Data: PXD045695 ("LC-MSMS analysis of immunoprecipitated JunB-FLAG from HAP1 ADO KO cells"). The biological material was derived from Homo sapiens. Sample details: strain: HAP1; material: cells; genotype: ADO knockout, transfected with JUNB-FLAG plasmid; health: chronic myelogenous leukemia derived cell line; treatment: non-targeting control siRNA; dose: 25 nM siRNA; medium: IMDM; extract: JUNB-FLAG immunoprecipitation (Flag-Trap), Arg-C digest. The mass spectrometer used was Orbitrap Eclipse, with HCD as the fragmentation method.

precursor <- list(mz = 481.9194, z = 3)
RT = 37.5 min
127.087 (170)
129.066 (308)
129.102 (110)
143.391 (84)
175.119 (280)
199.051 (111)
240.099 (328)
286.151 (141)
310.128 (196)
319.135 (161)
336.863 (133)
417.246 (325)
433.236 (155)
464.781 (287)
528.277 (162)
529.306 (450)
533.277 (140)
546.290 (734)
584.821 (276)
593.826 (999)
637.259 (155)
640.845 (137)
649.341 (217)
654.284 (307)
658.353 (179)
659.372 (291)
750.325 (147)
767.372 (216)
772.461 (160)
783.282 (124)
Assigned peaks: y1 175.12, y3 417.25, y4 546.29, y5 659.37, y6 772.46, y7^2+ 464.78, y8^2+ 529.31, y9^2+ 593.83, y2-H2O 286.15, y4-H2O 528.28, y9-H2O^2+ 584.82, y10-NH3^2+ 649.34, b2-H2O 240.10, b5-H2O 654.28, b6-H2O 767.37
Proposed peptide: EQEERLLELER, probability 99%
Mods: none
Calculated mass: 1442.7365 Da
Error: -0.1 ppm
Share of listed intensity explained: 69%
Cleavages seen: 8 of 10
From protein: Golgin subfamily A member 2 (GOLGA2, Q08379)
Measured neutral mass: 1442.736 Da